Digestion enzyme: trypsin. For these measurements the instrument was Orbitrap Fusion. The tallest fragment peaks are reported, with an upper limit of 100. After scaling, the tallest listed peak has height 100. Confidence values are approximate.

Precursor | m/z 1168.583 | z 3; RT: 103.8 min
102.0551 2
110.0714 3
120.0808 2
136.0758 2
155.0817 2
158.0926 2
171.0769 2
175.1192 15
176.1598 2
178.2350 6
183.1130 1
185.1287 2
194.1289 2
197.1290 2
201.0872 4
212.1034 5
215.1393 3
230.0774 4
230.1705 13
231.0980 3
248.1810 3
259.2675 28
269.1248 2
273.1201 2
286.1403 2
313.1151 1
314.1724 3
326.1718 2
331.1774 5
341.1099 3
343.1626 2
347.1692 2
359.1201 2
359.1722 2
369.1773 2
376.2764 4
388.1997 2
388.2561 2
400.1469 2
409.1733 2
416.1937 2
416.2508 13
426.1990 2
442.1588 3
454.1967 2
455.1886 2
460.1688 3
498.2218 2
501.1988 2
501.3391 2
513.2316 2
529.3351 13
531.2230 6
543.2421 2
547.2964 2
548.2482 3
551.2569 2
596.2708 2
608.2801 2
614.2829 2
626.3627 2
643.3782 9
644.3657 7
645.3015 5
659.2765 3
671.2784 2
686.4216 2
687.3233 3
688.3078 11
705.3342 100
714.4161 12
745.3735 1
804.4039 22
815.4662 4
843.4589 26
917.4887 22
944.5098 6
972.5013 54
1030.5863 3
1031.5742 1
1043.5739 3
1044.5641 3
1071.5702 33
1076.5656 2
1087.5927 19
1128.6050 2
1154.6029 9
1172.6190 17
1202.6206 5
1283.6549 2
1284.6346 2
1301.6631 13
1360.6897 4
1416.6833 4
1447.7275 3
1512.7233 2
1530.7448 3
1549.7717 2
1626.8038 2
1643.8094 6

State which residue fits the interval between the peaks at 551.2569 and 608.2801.
Measured gap 57.0232 versus residue mass 57.0215: a match to glycine (G).

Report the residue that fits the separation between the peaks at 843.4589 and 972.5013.
The gap comes to 129.0424. The residue that fits is glutamate (E), residue mass 129.0426.

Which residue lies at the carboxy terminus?
That is arginine (R).

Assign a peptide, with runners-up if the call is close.
[TMT6plex]-WINAEEVTENNIAELTSGTDGIIVPGGFGDR
Probability correct: 0.99

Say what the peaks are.
y1 175.1192, y3 347.1692, y5 551.2569, y6 608.2801, y7 705.3342, y8 804.4039, y9 917.4887, y11 1087.5927, y12 1202.6206, y14 1360.6897, y15 1447.7275, b1 416.2508, b2 529.3351, b3 643.3782, b4 714.4161, b5 843.4589, b6 972.5013, b7 1071.5702, b8 1172.6190, b9 1301.6631, y1-NH3 158.0926, y2-NH3 273.1201, y7-H2O 687.3233, y7-NH3 688.3078, b8-H2O 1154.6029, b9-H2O 1283.6549, b9-NH3 1284.6346, b11-NH3 1512.7233, a1 388.2561, a2 501.3391, a4 686.4216, a5 815.4662, a6 944.5098, a7 1043.5739, internal PG 155.0817, internal IA 185.1287, internal VP 197.1290, internal AE 201.0872, internal PGG 212.1034, internal LT 215.1393, internal TE 231.0980, internal DGI 286.1403, internal IAE 314.1724, internal PGGF 359.1722, internal PGGFG 416.1937, internal PGGFGD 531.2230, imm E 102.0551, imm F 120.0808, intact tag 230.1705

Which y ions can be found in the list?
y1, y3, y5, y6, y7, y8, y9, y11, y12, y14 and y15.

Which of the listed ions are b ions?
b1, b2, b3, b4, b5, b6, b7, b8 and b9.

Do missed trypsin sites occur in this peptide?
Missed cleavages: none.

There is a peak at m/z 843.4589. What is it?
m/z 843.4589 is assigned as b5, that is, the first 5 residues (WINAE), charge 1+.